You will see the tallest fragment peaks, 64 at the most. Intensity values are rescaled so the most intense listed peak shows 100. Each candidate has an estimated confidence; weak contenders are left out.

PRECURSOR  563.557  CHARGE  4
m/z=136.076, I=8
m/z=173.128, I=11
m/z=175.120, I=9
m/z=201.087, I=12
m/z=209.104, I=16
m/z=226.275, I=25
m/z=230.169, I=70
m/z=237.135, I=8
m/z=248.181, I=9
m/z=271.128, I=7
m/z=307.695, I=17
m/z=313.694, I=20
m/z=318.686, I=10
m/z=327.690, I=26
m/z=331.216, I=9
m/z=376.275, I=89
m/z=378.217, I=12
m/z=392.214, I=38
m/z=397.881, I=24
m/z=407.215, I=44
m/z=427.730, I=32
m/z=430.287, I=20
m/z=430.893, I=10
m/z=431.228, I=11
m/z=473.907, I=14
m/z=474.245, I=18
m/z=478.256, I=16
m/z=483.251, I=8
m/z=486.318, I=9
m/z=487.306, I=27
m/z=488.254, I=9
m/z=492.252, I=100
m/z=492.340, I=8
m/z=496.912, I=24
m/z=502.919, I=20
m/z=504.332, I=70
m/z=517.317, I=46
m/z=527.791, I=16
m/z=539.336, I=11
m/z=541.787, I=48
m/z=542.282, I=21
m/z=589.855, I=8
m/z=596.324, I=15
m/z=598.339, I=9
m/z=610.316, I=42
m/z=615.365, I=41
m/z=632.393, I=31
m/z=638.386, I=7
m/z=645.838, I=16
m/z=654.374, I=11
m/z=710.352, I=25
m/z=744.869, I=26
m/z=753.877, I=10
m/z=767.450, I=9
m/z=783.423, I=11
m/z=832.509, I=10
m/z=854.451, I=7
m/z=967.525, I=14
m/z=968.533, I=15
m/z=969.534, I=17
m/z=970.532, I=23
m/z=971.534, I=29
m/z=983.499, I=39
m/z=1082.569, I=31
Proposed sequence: (tmt)-TVSHEAEVHAESLQQK(tmt) (prob. 0.99)
Modified residues: a TMT 6/10/11-plex tag on the N-terminus and a TMT 6/10/11-plex tag on K16
Explained intensity: 72%
Bond coverage: 15 of 15
Species: Homo sapiens
Precursor neutral mass: 2250.199 Da
Labelled peaks:
y1 376.275
y2 504.332
y3 632.393
y5 832.509
b1 331.216
b2 430.287
b3 517.317
b4 654.374
b4²⁺ 327.690
b5 783.423
b5²⁺ 392.214
b6 854.451
b6²⁺ 427.730
b7 983.499
b7²⁺ 492.252
b8 1082.569
b8²⁺ 541.787
b9²⁺ 610.316
b9³⁺ 407.215
b10²⁺ 645.838
b10³⁺ 430.893
b11²⁺ 710.352
b11³⁺ 473.907
b12²⁺ 753.877
b12³⁺ 502.919
y2-NH3 487.306
y3-NH3 615.365
b4-H2O²⁺ 318.686
b7-H2O²⁺ 483.251
b12-H2O²⁺ 744.869
EA internal 201.087
HA internal 209.104
VH internal 237.135
intact tag 230.169
b10³⁺ M+1 431.228
b11³⁺ M+1 474.245

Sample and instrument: Material from Homo sapiens was analysed. Sample details: strain: SaOS-2; material: osteosarcoma cells; tmt mix: MST4 overexpression and empty vector control, three replicates each. Proteins were cut into peptides with trypsin. Note that the data were acquired on Orbitrap Fusion with HCD fragmentation.